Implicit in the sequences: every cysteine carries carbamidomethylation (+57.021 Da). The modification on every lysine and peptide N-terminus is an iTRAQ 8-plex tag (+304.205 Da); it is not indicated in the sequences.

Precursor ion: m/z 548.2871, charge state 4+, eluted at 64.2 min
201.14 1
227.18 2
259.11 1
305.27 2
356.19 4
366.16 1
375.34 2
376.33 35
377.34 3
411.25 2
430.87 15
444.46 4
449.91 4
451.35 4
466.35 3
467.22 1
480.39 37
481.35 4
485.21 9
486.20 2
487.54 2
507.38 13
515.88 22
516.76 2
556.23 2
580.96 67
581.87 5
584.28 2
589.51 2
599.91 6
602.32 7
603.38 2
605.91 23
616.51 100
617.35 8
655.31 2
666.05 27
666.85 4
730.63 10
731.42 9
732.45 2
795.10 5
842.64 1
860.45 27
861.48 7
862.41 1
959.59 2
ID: APEEEVAFDFYHK, probability 99%
PTMs: only the fixed ones; Precursor mass error: -2.8 ppm; Explained intensity: 79%; Backbone bonds with an ion: 8 of 12; Precursor neutral mass: 2189.119 Da; Order taken from the database: P2-E3, F8-D9, F10-H12
Peak assignments: 376.33 -> b1 | 377.34 -> b1 isotope | 411.25 -> y7 3+ | 430.87 -> b5 2+ | 449.91 -> y4 2+ | 451.35 -> y1 | 480.39 -> b6 2+ | 515.88 -> b7 2+ | 580.96 -> y6 2+ | 584.28 -> b3-H2O | 602.32 -> b3 | 603.38 -> b3 isotope | 605.91 -> y12 3+ | 616.51 -> y7 2+ | 666.05 -> y8 2+ | 730.63 -> y9 2+ | 795.10 -> y10 2+ | 860.45 -> b5

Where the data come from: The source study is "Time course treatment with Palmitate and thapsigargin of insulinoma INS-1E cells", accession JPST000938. The sample comes from Rattus rattus. Recorded for this sample: material: INS-1E insulinoma cells; strain: INS-1E. The protease used was trypsin. The measurements used LTQ Orbitrap Velos as the mass spectrometer and CID for fragmentation. The fragment scans are low resolution (about ±0.5 m/z).